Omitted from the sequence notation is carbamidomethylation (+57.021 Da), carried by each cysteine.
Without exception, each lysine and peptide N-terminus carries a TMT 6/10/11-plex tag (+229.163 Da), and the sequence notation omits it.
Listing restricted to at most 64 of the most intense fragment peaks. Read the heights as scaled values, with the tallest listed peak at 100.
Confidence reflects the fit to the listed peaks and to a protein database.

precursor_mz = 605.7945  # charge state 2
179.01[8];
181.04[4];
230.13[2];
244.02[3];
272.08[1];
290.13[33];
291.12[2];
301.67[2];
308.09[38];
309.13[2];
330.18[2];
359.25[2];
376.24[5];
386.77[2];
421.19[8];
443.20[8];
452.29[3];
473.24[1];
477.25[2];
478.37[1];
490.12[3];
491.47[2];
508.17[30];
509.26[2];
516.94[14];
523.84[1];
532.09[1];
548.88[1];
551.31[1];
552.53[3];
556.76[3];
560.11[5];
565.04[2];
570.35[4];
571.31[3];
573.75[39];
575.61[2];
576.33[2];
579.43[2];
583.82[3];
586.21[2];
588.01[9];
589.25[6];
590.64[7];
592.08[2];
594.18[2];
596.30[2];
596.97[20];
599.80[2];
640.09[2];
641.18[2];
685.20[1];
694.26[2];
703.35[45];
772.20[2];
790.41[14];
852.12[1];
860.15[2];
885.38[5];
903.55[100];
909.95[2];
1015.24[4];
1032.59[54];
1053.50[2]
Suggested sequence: EGTSVSLEC
Certainty: possible, 50%
Alternative assignments: EGTSVSIEC - possible, 50%
Mass alone cannot separate the I and L versions.
Precursor neutral mass: 1209.574 Da
Interpreted peaks under the best match: 903.55 (b7) | 1032.59 (b8) | 703.35 (b5) | 308.09 (y2) | 508.17 (y4) | 596.97 (precursor-H2O++) | 790.41 (b6) | 179.01 (y1) | 421.19 (y3) | 885.38 (b7-H2O) | 490.12 (y4-H2O) | 509.26 (y4 isotope) | 694.26 (y6) | 586.21 (b4-H2O)

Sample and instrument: Source species: Homo sapiens. Experimental condition: material: cells (streptavidin-enriched proximity-labeled proteins); genotype: doxycycline-inducible AT1R-APEX overexpression; extract: biotin-streptavidin enrichment; method: TMT multiplexed labeling, Orbitrap. The protease here was trypsin. Peptides were fragmented with CID. Fragment tolerance: 0.5 m/z.